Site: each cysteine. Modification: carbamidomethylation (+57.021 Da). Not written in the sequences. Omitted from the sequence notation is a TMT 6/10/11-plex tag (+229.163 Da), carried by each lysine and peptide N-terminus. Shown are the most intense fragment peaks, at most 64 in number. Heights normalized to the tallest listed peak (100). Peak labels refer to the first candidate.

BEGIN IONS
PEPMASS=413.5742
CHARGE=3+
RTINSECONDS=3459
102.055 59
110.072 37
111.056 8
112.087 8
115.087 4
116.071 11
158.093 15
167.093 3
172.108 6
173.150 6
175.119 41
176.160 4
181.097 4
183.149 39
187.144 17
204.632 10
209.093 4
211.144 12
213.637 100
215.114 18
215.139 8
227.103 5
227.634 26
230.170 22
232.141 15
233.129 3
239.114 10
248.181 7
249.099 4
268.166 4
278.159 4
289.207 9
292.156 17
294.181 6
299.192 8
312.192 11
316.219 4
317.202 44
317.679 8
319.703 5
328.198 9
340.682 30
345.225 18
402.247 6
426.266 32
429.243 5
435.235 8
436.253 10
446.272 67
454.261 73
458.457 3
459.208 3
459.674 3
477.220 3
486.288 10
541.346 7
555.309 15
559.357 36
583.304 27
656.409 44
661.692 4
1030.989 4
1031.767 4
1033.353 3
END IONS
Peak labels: 175.12 -> y1+ +R; 232.14 -> y2+ +G; 345.23 -> y3+ +L; 446.27 -> y4+ +T; 559.36 -> y5+ +L; 656.41 -> y6+ +P; 317.20 -> b1+ +S; 454.26 -> b2+ +H; 227.63 -> b2++; 583.30 -> b3+ +E; 292.16 -> b3++; 340.68 -> b4++ +P; 158.09 -> y1-NH3+; 215.11 -> y2-NH3+; 328.20 -> y3-NH3+; 429.24 -> y4-NH3+; 541.35 -> y5-H2O+; 319.70 -> y6-H2O++; 436.25 -> b2-H2O+; 289.21 -> a1+; 426.27 -> a2+; 555.31 -> a3+; 183.15 -> internal PL-CO; 187.14 -> internal LT-CO; 209.09 -> internal EP-H2O; 211.14 -> internal PL; 215.14 -> internal LT; 227.10 -> internal EP; 294.18 -> internal PLT-H2O; 312.19 -> internal PLT; 102.06 -> Imm-E; 110.07 -> Imm-H; 112.09 -> Imm-R-NH3; 230.17 -> intact tag
Proposed peptide: SHEPLTLGR
Conf.: high, 99%
Lower-ranked matches: -
Modified residues: only the fixed ones | Monoisotopic mass: 1237.6982 Da | Precursor mass error: +2.1 ppm | Cleavages seen: 8 of 8 | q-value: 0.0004 | Protein: Basement membrane-specific heparan sulfate proteoglycan core protein (Hspg2, E9PZ16) | Residues: 3997-4005 | Species: Mus musculus | Order not shown by the fragments: none

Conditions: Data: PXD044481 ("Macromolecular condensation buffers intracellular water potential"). The biological source of the sample is Mus musculus. Experimental condition: material: primary lung fibroblasts; tmt channels: control, hypoosmotic, hyperosmotic, low temperature, high temperature (duplicates) mixed in one run. Proteins were digested with trypsin. Spectra from Q Exactive, fragmentation method HCD.